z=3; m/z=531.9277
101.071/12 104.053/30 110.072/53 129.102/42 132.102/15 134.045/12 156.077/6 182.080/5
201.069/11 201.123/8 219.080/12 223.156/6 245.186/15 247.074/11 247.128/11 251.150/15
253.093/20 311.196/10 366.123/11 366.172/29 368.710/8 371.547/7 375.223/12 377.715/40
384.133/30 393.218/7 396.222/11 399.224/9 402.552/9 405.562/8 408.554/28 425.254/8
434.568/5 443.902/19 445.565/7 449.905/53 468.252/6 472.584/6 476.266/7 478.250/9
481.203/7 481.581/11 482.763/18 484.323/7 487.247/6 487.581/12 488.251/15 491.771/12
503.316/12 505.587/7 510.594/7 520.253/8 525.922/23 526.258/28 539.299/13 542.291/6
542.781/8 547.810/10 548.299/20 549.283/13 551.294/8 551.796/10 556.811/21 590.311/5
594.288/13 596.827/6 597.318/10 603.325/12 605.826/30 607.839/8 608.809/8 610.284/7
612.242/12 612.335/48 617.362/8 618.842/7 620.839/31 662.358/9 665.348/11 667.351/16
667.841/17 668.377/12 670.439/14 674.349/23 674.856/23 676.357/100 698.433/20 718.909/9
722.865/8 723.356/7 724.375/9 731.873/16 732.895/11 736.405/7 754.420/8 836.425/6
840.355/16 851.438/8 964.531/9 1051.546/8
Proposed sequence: MDHLDIDHNKKID
Estimated probability: 0.99
Calculated monoisotopic mass: 1592.7617 Da
Precursor mass error: -0.3 ppm
Matched intensity: 41%
Cleavages seen: 11 of 12
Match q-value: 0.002
Protein's organism: Homo sapiens
Measured neutral mass: 1592.761 Da
Cleavage: one end was not made by the enzyme
Fragment matches:
  134.045 y1 +D
  247.128 y2 +I
  375.223 y3 +K
  503.316 y4 +K
  617.362 y5 +N
  754.420 y6 +H
  377.715 y6²⁺
  491.771 y8²⁺ +ID
  549.283 y9²⁺ +D
  605.826 y10²⁺ +L
  674.349 y11²⁺ +H
  449.905 y11³⁺
  731.873 y12²⁺ +D
  247.074 b2 +MD
  384.133 b3 +H
  612.242 b5 +LD
  840.355 b7 +ID
  610.284 b10²⁺ +HNK
  736.405 y6-H2O
  368.710 y6-H2O²⁺
  851.438 y7-H2O
  964.531 y8-H2O
  482.763 y8-H2O²⁺
  596.827 y10-H2O²⁺
  597.318 y10-NH3²⁺
  665.348 y11-H2O²⁺
  722.865 y12-H2O²⁺
  723.356 y12-NH3²⁺
  366.123 b3-H2O
  219.080 a2
  525.922 precursor-H2O³⁺
  526.258 precursor-NH3³⁺
  481.203 internal DHLD
  484.323 internal NKKI
  104.053 immonium M
  110.072 immonium H
  674.856 y11²⁺ 13C

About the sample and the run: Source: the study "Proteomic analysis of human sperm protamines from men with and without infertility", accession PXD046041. Species sampled: Homo sapiens. The sample: material: sperm; extract: acid-extracted protamines, gel bands of protamine 1 and 2. Enzyme used for proteolysis: chymotrypsin. The peptides were measured on Orbitrap Fusion Lumos.